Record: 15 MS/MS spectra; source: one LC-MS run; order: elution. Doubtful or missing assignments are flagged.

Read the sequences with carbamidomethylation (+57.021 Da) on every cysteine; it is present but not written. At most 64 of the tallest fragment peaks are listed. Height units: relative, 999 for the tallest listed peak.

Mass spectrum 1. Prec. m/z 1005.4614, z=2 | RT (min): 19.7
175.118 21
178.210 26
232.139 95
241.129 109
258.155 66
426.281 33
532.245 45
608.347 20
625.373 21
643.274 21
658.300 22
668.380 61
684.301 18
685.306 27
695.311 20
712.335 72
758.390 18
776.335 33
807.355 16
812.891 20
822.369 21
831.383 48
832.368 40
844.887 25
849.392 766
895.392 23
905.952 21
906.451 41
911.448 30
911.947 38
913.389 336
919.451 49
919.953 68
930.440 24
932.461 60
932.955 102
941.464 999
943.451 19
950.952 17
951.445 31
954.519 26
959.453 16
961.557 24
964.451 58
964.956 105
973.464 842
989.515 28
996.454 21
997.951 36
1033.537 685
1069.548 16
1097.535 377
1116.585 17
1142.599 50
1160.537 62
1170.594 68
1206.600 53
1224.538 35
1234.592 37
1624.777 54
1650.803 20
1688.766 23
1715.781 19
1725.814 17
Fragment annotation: 175.118 is y1, 232.139 is y2, 241.129 is b2-NH3, 258.155 is b2, 532.245 is y6, 608.347 is b6-CH4SO, 712.335 is y8-CH4SO, 776.335 is y8, 849.392 is y9-CH4SO, 913.389 is y9, 973.464 is precursor-CH4SO^2, 996.454 is precursor-H2O^2, 1033.537 is b10-CH4SO, 1097.535 is b10, 1160.537 is y12-CH4SO, 1170.594 is b11-CH4SO, 1206.600 is a11, 1224.538 is y12, 1234.592 is b11, 1688.766 is y17-CH4SO
Proposed peptide: TRPVAM[Oxidation]NPVDHPM[Oxidation]GGGEGR
Match confidence: 0.90
Species: Flavobacterium johnsoniae; Observed mass: 2008.908 Da

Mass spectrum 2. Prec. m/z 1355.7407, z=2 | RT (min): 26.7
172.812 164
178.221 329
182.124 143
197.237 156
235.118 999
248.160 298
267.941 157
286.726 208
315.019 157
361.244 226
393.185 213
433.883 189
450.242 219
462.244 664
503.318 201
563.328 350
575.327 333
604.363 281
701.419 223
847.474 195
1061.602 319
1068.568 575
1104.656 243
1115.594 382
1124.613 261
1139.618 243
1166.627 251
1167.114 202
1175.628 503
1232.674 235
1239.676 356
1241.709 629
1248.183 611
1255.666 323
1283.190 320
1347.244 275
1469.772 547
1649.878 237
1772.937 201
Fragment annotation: 235.118 is PH internal, 248.160 is y2, 361.244 is y3, 450.242 is b4, 462.244 is PHLN internal, 503.318 is y5, 563.328 is b5, 575.327 is PHLNI internal, 604.363 is y6, 847.474 is b8, 1061.602 is b10, 1104.656 is y11, 1166.627 is b23-H2O^2, 1167.114 is b23-NH3^2, 1175.628 is b23^2, 1239.676 is y24-NH3^2, 1241.709 is y12, 1248.183 is y24^2, 1255.666 is b12, 1347.244 is precursor-NH3^2, 1469.772 is b14, 1649.878 is y16
Proposed peptide: SKPHLNIGTIGHVDHGKTTLTAAITK
Match confidence: 0.90
Species: Flavobacterium johnsoniae; Observed mass: 2709.467 Da

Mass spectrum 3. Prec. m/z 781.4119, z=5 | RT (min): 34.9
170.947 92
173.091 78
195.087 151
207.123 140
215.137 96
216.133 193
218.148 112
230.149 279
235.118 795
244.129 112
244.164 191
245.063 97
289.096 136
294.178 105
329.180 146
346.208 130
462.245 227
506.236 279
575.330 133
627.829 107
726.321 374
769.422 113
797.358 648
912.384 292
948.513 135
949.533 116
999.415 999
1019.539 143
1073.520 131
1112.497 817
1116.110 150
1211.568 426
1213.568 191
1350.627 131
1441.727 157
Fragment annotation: 173.091 is TA internal, 195.087 is GH internal, 207.123 is PH-CO internal, 215.137 is TI internal, 216.133 is b2, 218.148 is y2, 230.149 is KT internal, 235.118 is PH internal, 244.129 is TAA internal, 289.096 is CQ internal, 329.180 is y3-NH3, 346.208 is y3, 462.245 is PHLN internal, 506.236 is y4, 575.330 is PHLNI internal, 726.321 is y6, 797.358 is y7, 912.384 is y8, 948.513 is b9, 999.415 is y9, 1112.497 is y10, 1211.568 is y11
Proposed peptide: SKPHLNIGTIGHVDHGKTTLTAAITKVLSDAGYCQAK
Match confidence: 0.90
Species: Flavobacterium johnsoniae; Observed mass: 3902.023 Da

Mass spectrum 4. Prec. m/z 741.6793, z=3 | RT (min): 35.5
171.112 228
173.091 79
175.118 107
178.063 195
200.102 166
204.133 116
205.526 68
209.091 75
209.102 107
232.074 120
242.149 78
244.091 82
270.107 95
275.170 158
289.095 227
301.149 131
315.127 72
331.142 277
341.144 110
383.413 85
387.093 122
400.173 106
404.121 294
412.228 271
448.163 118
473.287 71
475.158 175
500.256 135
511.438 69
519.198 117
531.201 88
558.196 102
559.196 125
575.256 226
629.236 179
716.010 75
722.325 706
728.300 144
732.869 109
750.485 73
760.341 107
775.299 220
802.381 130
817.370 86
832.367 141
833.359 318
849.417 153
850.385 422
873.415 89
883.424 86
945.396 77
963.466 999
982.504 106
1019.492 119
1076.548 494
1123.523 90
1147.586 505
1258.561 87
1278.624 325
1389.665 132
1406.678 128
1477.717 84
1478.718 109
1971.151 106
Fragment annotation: 171.112 is b2, 173.091 is AT internal, 200.102 is AQ internal, 204.133 is y2, 232.074 is AC internal, 242.149 is LQ internal, 244.091 is QD internal, 275.170 is y3, 289.095 is CQ internal, 301.149 is TAQ internal, 315.127 is QDA internal, 331.142 is b3, 404.121 is CQD internal, 448.163 is FM[Oxidation]H[Oxidation] internal, 475.158 is ACQD internal, 519.198 is FM[Oxidation]H[Oxidation]A internal, 575.256 is y5, 722.325 is y6, 728.300 is b7-H2O, 833.359 is y7-NH3, 850.385 is y7, 945.396 is b9, 963.466 is y8, 1076.548 is y9, 1147.586 is y10, 1278.624 is y11, 1389.665 is y12-NH3, 1406.678 is y12, 1477.717 is y13, 1478.718 is y13 M+1
Proposed peptide: VACQDATAQMALLQFM[Oxidation]H[Oxidation]AGK
Match confidence: 0.99
Species: Flavobacterium johnsoniae; Observed mass: 2222.016 Da

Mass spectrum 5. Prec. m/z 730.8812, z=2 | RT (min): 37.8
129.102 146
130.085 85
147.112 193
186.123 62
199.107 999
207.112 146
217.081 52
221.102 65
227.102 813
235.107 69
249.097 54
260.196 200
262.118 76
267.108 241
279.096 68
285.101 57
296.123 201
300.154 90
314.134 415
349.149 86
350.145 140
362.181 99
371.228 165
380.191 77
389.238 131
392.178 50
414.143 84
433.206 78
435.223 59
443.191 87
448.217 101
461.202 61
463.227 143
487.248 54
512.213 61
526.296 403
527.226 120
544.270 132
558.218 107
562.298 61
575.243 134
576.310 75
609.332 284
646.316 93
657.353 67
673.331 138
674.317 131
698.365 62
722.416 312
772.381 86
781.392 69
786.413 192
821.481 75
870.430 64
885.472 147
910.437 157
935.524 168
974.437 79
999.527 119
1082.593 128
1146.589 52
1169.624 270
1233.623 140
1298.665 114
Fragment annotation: 129.102 is y1-H2O, 130.085 is y1-NH3, 147.112 is y1, 186.123 is y2-H2O, 300.154 is b3, 487.248 is y5, 544.270 is y6, 657.353 is y7, 772.381 is y8, 885.472 is y9
Proposed peptide: LADYIIDIGPEGGK
Match confidence: 0.90
Species: Flavobacterium johnsoniae; Observed mass: 1459.748 Da

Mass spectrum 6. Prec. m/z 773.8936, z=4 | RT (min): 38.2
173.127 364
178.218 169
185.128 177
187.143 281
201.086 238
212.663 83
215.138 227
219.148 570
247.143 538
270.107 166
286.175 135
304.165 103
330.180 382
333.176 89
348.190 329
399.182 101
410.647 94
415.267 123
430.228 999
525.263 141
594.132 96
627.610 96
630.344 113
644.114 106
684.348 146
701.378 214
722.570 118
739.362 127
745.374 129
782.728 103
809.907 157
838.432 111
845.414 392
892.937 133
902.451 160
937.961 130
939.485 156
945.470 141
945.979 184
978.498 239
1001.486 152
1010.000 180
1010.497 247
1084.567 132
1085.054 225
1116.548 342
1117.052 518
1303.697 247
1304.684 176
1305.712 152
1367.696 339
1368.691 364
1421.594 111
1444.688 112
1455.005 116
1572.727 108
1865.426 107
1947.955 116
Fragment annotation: 185.128 is LA internal, 187.143 is TL-CO internal, 201.086 is AE internal, 215.138 is TL internal, 219.148 is a2, 247.143 is b2, 286.175 is TLA internal, 330.180 is b3-H2O, 333.176 is y3, 348.190 is b3, 430.228 is y4, 630.344 is y6, 684.348 is y13^2, 701.378 is y7, 809.907 is y15^2, 838.432 is y8, 845.414 is y16^2, 939.485 is y9, 945.470 is y18^2, 945.979 is y18^2 M+1, 1001.486 is y19-NH3^2, 1010.000 is y19^2, 1010.497 is y19^2 M+1, 1116.548 is y22^2, 1117.052 is y22^2 M+1, 1303.697 is y13-CH4SO, 1367.696 is y13, 1368.691 is y13 M+1
Proposed peptide: VFTLAESLGGVESLANHPALM[Oxidation]THASIPADK
Match confidence: 0.90
Species: Flavobacterium johnsoniae; Observed mass: 3091.545 Da

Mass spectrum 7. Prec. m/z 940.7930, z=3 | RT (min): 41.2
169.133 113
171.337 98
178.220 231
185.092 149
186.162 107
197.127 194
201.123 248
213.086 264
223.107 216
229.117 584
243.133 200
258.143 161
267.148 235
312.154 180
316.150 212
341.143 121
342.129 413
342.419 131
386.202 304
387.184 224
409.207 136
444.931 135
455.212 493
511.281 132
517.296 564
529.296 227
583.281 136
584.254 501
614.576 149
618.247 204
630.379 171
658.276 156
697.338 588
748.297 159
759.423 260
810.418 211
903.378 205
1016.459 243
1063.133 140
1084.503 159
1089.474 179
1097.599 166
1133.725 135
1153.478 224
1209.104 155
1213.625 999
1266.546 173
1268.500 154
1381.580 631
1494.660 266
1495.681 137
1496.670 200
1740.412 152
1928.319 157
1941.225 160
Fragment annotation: 201.123 is a2, 229.117 is b2, 258.143 is y2-H2O, 316.150 is b3, 342.129 is PDE internal, 386.202 is y3-H2O, 387.184 is y3-NH3, 455.212 is IPDE internal, 517.296 is y4, 584.254 is PDELE internal, 630.379 is y5, 697.338 is PDELEI internal, 759.423 is y6, 1089.474 is b10, 1209.104 is b21^2, 1213.625 is y10, 1381.580 is b12, 1494.660 is b13
Proposed peptide: LDSYGVETSHYEIIPDELEIIQEK
Match confidence: 0.90
Species: Flavobacterium johnsoniae; Observed mass: 2819.357 Da

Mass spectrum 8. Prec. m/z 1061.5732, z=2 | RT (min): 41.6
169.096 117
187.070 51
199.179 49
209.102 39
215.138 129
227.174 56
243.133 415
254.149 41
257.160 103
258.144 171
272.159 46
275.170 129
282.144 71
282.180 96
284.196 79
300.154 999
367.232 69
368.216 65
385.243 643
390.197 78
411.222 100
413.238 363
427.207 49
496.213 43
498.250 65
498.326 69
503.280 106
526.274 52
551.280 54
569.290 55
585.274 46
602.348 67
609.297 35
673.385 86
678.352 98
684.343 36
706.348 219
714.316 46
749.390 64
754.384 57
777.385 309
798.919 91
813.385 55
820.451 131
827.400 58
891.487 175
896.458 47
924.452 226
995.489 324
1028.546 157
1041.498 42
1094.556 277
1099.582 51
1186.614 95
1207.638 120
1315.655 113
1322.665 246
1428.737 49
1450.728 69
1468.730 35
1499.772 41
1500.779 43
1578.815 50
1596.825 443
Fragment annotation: 169.096 is PA internal, 187.070 is EG internal, 199.179 is II-CO internal, 209.102 is AH internal, 215.138 is a2, 227.174 is II internal, 243.133 is b2, 257.160 is y2-H2O, 258.144 is y2-NH3, 272.159 is a3, 275.170 is y2, 282.144 is b3-H2O, 282.180 is IPA internal, 284.196 is GII internal, 300.154 is b3, 385.243 is a4, 390.197 is y3, 411.222 is PAIE internal, 413.238 is b4, 427.207 is AHAF internal, 498.250 is PAIES internal, 503.280 is y4, 569.290 is PAIESA internal, 602.348 is y5, 673.385 is y6, 798.919 is y15^2, 820.451 is y7, 891.487 is y8, 1028.546 is y9, 1099.582 is y10, 1186.614 is y11, 1315.655 is y12, 1428.737 is y13, 1499.772 is y14, 1500.779 is y14 M+1, 1578.815 is y15-H2O, 1596.825 is y15
Proposed peptide: LEGIIPAIESAHAFAVLDQK
Match confidence: 0.99
Species: Flavobacterium johnsoniae; Observed mass: 2121.132 Da

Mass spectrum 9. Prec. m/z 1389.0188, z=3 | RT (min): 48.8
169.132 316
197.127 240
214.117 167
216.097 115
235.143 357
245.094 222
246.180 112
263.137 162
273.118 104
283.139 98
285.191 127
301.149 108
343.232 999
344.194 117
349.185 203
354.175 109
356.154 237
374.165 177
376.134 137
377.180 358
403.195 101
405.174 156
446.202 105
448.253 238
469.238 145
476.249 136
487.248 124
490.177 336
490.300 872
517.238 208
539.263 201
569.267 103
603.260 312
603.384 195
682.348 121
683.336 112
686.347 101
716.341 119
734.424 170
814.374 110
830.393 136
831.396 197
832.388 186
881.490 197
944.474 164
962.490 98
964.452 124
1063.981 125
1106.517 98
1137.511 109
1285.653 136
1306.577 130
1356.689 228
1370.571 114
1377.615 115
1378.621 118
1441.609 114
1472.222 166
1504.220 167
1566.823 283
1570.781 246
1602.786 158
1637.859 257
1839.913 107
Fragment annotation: 169.132 is PV-CO internal, 197.127 is PV internal, 214.117 is VGG internal, 216.097 is NT internal, 235.143 is a2, 245.094 is PM[Oxidation] internal, 246.180 is y2, 263.137 is b2, 273.118 is SAN internal, 301.149 is GGVS internal, 343.232 is y3, 344.194 is FPV internal, 349.185 is a4, 374.165 is SANT internal, 376.134 is PM[Oxidation]M internal, 377.180 is b4, 405.174 is FQE internal, 448.253 is a5, 476.249 is b5, 490.177 is PM[Oxidation]MN internal, 490.300 is y4, 539.263 is FMIF internal, 603.260 is PM[Oxidation]MNI internal, 603.384 is y5, 686.347 is PIAFQE internal, 716.341 is PM[Oxidation]MNII internal, 734.424 is y6, 831.396 is b9-H2O, 881.490 is y7, 944.474 is b10-H2O, 962.490 is b10, 1285.653 is y10, 1356.689 is y11, 1472.222 is y27-CH4SO^2, 1504.220 is y27^2, 1566.823 is y13, 1637.859 is y14, 1839.913 is y16
Proposed peptide: YVGGVSANTLPVPM[Oxidation]MNIINGGSHSDAPIAFQEFMIFPVK
Match confidence: 0.45
Not ruled out: YVGGVSANTLPVPMM[Oxidation]NIINGGSHSDAPIAFQEFMIFPVK - 0.40
The peaks do not settle the modification site.
Species: Flavobacterium johnsoniae; Observed mass: 4164.035 Da

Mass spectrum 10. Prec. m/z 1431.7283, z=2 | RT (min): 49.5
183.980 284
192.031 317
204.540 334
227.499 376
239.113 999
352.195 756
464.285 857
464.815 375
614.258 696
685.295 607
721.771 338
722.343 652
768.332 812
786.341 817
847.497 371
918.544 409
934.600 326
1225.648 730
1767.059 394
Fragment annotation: 239.113 is b2, 352.195 is b3, 464.285 is y4, 614.258 is b5, 685.295 is b6, 722.343 is b7-CH4SO, 768.332 is b7-H2O, 786.341 is b7, 847.497 is y8, 918.544 is y9, 1225.648 is y12
Proposed peptide: THLM[Oxidation]DATPLTLGQEISGYAAQLAFGLK
Match confidence: 0.90
Species: Flavobacterium johnsoniae; Observed mass: 2861.442 Da

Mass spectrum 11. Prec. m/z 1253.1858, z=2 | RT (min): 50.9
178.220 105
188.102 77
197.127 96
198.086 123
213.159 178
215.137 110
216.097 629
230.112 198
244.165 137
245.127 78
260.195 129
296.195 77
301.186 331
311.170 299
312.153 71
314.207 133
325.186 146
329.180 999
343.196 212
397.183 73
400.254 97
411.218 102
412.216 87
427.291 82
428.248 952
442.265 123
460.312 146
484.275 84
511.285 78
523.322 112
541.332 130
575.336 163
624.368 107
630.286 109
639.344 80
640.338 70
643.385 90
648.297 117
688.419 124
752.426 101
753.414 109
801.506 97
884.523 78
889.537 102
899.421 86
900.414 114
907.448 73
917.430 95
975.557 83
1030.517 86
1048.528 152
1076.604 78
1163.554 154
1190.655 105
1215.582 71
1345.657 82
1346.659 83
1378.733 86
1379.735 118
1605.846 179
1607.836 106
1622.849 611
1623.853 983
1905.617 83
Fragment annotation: 188.102 is a2, 197.127 is TL-H2O internal, 198.086 is b2-H2O, 213.159 is LV internal, 215.137 is TL internal, 216.097 is b2, 230.112 is TQ internal, 245.127 is PF internal, 260.195 is y2, 296.195 is TLV-H2O internal, 301.186 is a3, 311.170 is b3-H2O, 312.153 is b3-NH3, 314.207 is TLV internal, 325.186 is ITQ-H2O internal, 329.180 is b3, 343.196 is ITQ internal, 400.254 is a4, 411.218 is b4-NH3, 427.291 is TLVI internal, 428.248 is b4, 442.265 is VITQ internal, 460.312 is y4, 523.322 is b5-H2O, 541.332 is b5, 575.336 is y5, 624.368 is b6-H2O, 648.297 is PFSTNT internal, 688.419 is y6, 752.426 is b7-H2O, 753.414 is b7-NH3, 801.506 is y7, 975.557 is y9, 1076.604 is y10, 1190.655 is y11, 1378.733 is y13, 1379.735 is y13 M+1, 1622.849 is y15, 1623.853 is y15 M+1
Proposed peptide: NTLVITQIPFSTNTSSLIDSILK
Match confidence: 0.99
Species: Flavobacterium johnsoniae; Observed mass: 2504.357 Da

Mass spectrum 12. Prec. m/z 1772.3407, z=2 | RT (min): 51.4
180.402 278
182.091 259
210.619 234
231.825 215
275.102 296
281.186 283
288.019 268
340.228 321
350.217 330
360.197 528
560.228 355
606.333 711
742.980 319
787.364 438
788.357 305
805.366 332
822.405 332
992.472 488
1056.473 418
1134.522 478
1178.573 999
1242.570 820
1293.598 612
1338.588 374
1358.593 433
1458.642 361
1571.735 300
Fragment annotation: 275.102 is b2-H2O, 360.197 is y3, 560.228 is b5-H2O, 606.333 is y5, 787.364 is b7-H2O, 805.366 is b7, 822.405 is y7, 992.472 is y9-CH4SO, 1056.473 is y9, 1134.522 is b10, 1178.573 is y11-CH4SO, 1242.570 is y11, 1293.598 is y12-CH4SO, 1458.642 is y13, 1571.735 is y14
Proposed peptide: EYEGVNLDTLQLLVDNGVITDSVSM[Oxidation]TDFVANR
Match confidence: 0.90
Species: Flavobacterium johnsoniae; Observed mass: 3542.667 Da

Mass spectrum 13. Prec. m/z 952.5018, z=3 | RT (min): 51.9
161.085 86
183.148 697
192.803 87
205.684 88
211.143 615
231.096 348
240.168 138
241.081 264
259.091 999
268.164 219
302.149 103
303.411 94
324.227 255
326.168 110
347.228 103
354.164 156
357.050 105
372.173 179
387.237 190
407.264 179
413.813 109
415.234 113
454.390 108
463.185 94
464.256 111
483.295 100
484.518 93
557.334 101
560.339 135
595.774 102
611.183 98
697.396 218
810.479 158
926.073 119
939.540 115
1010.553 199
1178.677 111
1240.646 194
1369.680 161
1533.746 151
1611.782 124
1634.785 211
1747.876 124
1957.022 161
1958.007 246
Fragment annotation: 231.096 is a2, 241.081 is b2-H2O, 259.091 is b2, 268.164 is GPI internal, 302.149 is FGP internal, 324.227 is PIL internal, 347.228 is y3, 354.164 is b3-H2O, 372.173 is b3, 415.234 is IFGP internal, 464.256 is IHNV internal, 560.339 is y5, 697.396 is y6, 810.479 is y7, 1010.553 is y9, 1240.646 is y11, 1369.680 is y12, 1957.022 is y17
Proposed peptide: EEIFGPILPILTYETEAEIHNVISK
Match confidence: 0.90
Species: Flavobacterium johnsoniae; Observed mass: 2854.484 Da

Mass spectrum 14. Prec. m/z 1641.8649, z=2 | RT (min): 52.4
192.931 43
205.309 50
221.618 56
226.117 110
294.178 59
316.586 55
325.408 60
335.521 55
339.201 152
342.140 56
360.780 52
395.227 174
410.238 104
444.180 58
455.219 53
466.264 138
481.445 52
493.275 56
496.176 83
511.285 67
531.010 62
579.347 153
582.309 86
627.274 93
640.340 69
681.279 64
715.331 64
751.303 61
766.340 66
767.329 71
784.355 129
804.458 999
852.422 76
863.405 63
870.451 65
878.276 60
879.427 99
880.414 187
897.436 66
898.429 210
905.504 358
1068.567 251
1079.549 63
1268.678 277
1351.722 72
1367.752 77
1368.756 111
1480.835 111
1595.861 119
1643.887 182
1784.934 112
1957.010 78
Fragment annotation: 226.117 is PQ internal, 294.178 is y2, 339.201 is PQL internal, 395.227 is y3, 410.238 is PQLA internal, 444.180 is TNNN internal, 466.264 is y4, 511.285 is PQLAT internal, 579.347 is y5, 627.274 is b6-NH3, 715.331 is b7, 784.355 is b8-H2O, 804.458 is y7, 897.436 is b9-H2O, 898.429 is b9-NH3, 905.504 is y8, 1068.567 is y9, 1268.678 is y11, 1367.752 is y12, 1368.756 is y12 M+1, 1480.835 is y13, 1595.861 is y14
Proposed peptide: ITNNNSASIISLVTASTDLVSLYTPQLATFK
Match confidence: 0.90
Species: Flavobacterium johnsoniae; Observed mass: 3281.715 Da

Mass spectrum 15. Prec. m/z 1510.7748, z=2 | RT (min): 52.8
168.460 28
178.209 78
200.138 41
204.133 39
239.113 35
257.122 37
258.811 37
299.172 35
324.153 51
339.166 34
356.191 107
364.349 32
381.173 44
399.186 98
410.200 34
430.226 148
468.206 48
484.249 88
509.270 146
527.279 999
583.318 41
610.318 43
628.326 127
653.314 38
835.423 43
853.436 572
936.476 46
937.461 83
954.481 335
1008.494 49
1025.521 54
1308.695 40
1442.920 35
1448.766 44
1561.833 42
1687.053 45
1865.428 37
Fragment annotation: 200.138 is a2, 204.133 is y2, 257.122 is QQ internal, 324.153 is PPE internal, 339.166 is b3-NH3, 356.191 is b3, 381.173 is PPEG internal, 430.226 is y4, 484.249 is b4, 509.270 is y5-H2O, 527.279 is y5, 583.318 is b5, 610.318 is y6-H2O, 628.326 is y6, 835.423 is y8-H2O, 853.436 is y8, 936.476 is b8-H2O, 937.461 is b8-NH3, 954.481 is b8, 1008.494 is b9-NH3, 1025.521 is b9, 1308.695 is y12, 1448.766 is y14-CH4SO
Proposed peptide: NLQQVEELAEQIIGM[Oxidation]QLITPQTPPEGK
Match confidence: 0.90
Species: Flavobacterium johnsoniae; Observed mass: 3019.535 Da

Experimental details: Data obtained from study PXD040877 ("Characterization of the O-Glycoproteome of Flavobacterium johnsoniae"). The sample was sourced from Flavobacterium johnsoniae UW101. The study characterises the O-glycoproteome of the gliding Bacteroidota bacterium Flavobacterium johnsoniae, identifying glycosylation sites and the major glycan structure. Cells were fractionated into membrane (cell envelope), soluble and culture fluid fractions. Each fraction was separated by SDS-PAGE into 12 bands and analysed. Sample conditions: strain: UW101; material: soluble fraction; extract: SDS-PAGE gel bands, trypsin digest. Proteolysis: trypsin. The instrument was Orbitrap Fusion Lumos.